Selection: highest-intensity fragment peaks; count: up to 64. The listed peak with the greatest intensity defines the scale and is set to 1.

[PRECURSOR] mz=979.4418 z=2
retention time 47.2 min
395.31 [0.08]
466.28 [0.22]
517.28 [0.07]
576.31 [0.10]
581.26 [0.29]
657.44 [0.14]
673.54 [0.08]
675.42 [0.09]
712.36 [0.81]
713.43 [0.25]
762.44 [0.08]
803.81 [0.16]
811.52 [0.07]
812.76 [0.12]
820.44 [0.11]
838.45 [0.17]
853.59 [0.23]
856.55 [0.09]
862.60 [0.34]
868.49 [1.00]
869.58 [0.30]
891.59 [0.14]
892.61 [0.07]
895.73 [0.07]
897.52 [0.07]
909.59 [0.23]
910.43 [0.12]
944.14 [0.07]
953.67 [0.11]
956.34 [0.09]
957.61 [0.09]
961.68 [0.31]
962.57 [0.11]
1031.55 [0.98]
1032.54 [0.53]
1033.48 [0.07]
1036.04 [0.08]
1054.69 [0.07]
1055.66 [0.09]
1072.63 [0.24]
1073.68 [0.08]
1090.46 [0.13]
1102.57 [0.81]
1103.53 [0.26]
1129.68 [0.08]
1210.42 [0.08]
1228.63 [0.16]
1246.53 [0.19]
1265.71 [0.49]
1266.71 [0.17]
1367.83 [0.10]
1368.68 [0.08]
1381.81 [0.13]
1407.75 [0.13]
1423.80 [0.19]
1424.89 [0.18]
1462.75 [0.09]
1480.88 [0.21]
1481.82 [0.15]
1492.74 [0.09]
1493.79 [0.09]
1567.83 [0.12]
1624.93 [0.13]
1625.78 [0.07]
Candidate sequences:
1. FSVGSGGTYAYGVMDAGYR (confidence 99%)
Elemental formula: C87H124N22O28S; Mass error: +0.7 ppm; Source protein: Proteasome subunit beta (ACA1_048200, L8GCZ8); Residues whose order the peaks leave open: F1-S2, G7-T8, G17-R19
Explained peaks: 395.31 [y3]; 466.28 [y4]; 517.28 [b6-H2O]; 581.26 [y5]; 675.42 [b8-H2O]; 712.36 [y6]; 713.43 [y6 13C]; 811.52 [y7]; 838.45 [b9-H2O]; 856.55 [b9]; 862.60 [y17++]; 868.49 [y8]; 869.58 [y8 13C]; 909.59 [b10-H2O]; 910.43 [b10-H2O 13C]; 1031.55 [y9]; 1032.54 [y9 13C]; 1072.63 [b11-H2O]; 1073.68 [b11-H2O 13C]; 1090.46 [b11]; 1102.57 [y10]; 1103.53 [y10 13C]; 1129.68 [b12-H2O]; 1228.63 [b13-H2O]; 1246.53 [b13]; 1265.71 [y11]; 1266.71 [y11 13C]; 1423.80 [y13]; 1424.89 [y13 13C]; 1462.75 [y14-H2O]; 1480.88 [y14]; 1481.82 [y14 13C]; 1492.74 [b15]; 1493.79 [b15 13C]; 1567.83 [y15]; 1624.93 [y16]; 1625.78 [y16 13C]

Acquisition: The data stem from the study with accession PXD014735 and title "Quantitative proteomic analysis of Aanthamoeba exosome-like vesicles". The sample was sourced from Acanthamoeba castellanii. The sample: strain: ATCC 30010; material: extracellular vesicles from culture supernatant; medium: PYG medium (proteose peptone yeast extract glucose); extract: exosome-like vesicle protein, trypsin digest, desalted. The peptides come from proteins digested with trypsin. The measurements used LTQ Orbitrap as the mass spectrometer and CID for fragmentation. Low-resolution MS/MS; allow 0.5 m/z on fragment masses.